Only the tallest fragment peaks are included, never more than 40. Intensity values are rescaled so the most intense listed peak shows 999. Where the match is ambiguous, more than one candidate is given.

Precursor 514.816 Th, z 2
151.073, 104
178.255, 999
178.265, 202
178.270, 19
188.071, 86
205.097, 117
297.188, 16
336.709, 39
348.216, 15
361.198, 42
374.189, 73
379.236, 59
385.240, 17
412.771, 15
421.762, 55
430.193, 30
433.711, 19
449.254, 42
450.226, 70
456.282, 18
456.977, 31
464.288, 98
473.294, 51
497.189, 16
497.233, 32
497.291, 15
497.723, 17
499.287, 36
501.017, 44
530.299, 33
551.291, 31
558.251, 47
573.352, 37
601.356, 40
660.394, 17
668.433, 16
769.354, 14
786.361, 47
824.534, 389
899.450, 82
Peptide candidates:
- AVLTAVLRW [high]
Chemical formula: C49H81N13O11
Calculated monoisotopic mass: 1027.6179 Da
Explained intensity: 21%
Bonds covered: 4 of 8
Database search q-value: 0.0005
Protein: Membrane-spanning 4-domains subfamily A member 6A (MS4A6A, Q9H2W1)
Observed mass: 1027.617 Da
Assigned peaks: 205.097 y1 | 361.198 y2 | 385.240 b4 | 412.771 b8++ | 456.282 b5 | 573.352 y4 | 668.433 b7 | 824.534 b8

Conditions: Origin (species): Homo sapiens. Conditions of this sample: material: brain tumor tissue; clinical group: medulloblastoma; extract: HLA class I immunoprecipitation (W6/32). A protease was not used on the sample before the peptides were measured. For these measurements the instrument was Orbitrap Fusion Lumos and fragmentation was done by CID.